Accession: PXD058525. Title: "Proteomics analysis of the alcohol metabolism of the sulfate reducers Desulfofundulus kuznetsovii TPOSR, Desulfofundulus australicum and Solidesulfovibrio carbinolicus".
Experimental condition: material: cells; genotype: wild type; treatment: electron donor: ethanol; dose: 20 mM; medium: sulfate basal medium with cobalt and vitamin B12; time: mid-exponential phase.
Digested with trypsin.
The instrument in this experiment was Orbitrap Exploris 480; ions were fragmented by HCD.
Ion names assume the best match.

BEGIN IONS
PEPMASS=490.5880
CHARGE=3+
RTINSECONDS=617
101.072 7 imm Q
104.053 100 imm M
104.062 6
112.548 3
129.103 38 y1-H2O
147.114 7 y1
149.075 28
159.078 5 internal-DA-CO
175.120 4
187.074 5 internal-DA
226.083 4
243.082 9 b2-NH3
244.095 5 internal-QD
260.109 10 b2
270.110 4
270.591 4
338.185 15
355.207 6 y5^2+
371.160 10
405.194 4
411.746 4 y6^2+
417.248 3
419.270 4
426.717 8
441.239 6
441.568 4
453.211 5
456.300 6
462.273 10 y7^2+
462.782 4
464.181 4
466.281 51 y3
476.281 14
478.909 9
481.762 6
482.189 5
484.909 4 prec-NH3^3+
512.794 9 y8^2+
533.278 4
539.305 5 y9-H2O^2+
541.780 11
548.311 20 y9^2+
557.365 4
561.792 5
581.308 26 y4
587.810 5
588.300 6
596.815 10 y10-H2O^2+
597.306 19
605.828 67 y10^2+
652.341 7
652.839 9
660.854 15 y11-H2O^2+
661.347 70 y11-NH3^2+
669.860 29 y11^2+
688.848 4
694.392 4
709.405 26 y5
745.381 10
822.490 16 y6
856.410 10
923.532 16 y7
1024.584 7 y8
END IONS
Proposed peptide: MQDATTLKDYRK (0.99)
PTMs: none; Calculated monoisotopic mass: 1468.7344 Da; Mass error: +5.3 ppm; Explained intensity: 69%; From protein: (Fe-S)-binding protein (C3Y92_09480, A0A4P6HN49); Protein positions: 1-12; Stretches of unproven order: Y10-R11